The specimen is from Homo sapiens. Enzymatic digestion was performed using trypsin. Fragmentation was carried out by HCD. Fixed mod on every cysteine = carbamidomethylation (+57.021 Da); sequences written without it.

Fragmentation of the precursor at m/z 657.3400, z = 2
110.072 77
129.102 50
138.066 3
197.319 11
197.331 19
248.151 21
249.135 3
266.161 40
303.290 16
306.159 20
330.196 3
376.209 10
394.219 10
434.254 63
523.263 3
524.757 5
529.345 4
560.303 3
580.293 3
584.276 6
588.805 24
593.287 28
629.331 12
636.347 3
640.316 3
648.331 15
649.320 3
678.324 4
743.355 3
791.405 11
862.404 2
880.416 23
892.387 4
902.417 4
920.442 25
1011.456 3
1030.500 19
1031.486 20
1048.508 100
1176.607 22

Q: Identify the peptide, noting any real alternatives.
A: HKQELEDMRK
Posterior probability: 90%

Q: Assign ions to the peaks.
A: 110.072 = imm H, 129.102 = y_1-H2O, 248.151 = b_2-H2O, 249.135 = b_2-NH3, 266.161 = b_2, 376.209 = b_3-H2O, 394.219 = b_3, 434.254 = y_3, 523.263 = b_4, 524.757 = y_8(2+), 580.293 = y_9-NH3(2+), 584.276 = b_9(2+), 588.805 = y_9(2+), 636.347 = b_5, 648.331 = prec-H2O(2+), 678.324 = y_5, 791.405 = y_6, 862.404 = b_7-H2O, 880.416 = b_7, 920.442 = y_7, 1011.456 = b_8, 1030.500 = y_8-H2O, 1031.486 = y_8-NH3, 1048.508 = y_8, 1176.607 = y_9

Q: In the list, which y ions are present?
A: y3, y5, y6, y7, y8 and y9.

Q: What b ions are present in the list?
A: b2, b3, b4, b5, b7, b8 and b9.

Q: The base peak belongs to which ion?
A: You are looking at y_8 at m/z 1048.508, which corresponds to the last 8 residues (QELEDMRK), charge 1+.

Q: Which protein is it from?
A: Coiled-coil domain-containing protein 91 (CCDC91, Q7Z6B0), residues 195 to 204.